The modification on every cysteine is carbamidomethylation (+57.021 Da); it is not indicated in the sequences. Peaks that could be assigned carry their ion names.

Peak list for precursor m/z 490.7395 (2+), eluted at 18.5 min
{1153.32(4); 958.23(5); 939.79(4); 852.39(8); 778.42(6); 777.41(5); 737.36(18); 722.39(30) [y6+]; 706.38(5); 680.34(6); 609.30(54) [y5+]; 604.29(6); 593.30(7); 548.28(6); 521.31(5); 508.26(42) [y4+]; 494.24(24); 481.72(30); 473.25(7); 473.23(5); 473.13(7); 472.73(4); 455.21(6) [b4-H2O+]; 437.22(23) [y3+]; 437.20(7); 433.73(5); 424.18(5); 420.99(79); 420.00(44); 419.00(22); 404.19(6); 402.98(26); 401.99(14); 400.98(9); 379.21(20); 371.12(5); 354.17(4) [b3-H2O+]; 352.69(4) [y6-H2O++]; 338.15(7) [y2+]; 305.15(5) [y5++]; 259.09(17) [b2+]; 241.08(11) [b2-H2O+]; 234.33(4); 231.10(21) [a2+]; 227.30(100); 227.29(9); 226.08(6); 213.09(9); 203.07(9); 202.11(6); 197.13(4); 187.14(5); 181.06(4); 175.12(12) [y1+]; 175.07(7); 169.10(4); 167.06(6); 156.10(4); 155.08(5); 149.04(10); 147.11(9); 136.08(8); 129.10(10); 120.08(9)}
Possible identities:
1. EELTAVM[Dioxidation]R (90%)
Formula: C39H69N11O16S; Monoisotopic mass: 979.4644 Da; Precursor mass error: +0.0 ppm; Intensity explained: 27%; Backbone bonds with an ion: 6 of 7; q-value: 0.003; Neutral mass: 979.464 Da

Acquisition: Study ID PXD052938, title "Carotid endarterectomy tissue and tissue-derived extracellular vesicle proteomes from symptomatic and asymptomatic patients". Origin (species): Homo sapiens. Enzyme: trypsin. Run on Orbitrap Exploris 480, fragmented with HCD.